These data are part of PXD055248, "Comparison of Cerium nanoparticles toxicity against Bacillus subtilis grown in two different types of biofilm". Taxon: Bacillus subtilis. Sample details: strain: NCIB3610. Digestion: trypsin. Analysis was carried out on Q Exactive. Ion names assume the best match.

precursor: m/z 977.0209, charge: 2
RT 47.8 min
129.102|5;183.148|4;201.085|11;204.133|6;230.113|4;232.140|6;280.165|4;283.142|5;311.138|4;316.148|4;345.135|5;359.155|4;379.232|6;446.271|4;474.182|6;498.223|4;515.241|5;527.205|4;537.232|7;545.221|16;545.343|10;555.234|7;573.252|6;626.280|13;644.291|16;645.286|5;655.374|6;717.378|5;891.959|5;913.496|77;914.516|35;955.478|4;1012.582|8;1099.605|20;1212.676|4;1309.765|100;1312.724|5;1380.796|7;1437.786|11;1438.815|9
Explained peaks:
y2: 232.140
y4: 446.271
y5: 545.343
y7: 717.378
y9: 913.496
y10: 1012.582
y11: 1099.605
y12: 1212.676
y13: 1309.765
y13++: 655.374
y14: 1380.796
y15: 1437.786
b2: 201.085
b6: 573.252
b7: 644.291
b5-H2O: 498.223
b6-H2O: 555.234
b7-H2O: 626.280
TGA internal: 230.113
VDT internal: 316.148
Candidates, best first: {"EAVDTGAPISVPVGDVTLGR": "99%"}
Theoretical neutral mass: 1952.0215 Da
Precursor mass error: +3.0 ppm
Explained intensity: 69%
Backbone bonds with an ion: 12 of 19
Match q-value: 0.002
From protein: ATP synthase subunit beta (atpD, P37809)
Taxon: Bacillus subtilis
Precursor neutral mass: 1952.027 Da
Residues whose order the peaks leave open: E1-A2, V3-T5, P12-V13, G14-D15, T17-L18, G19-R20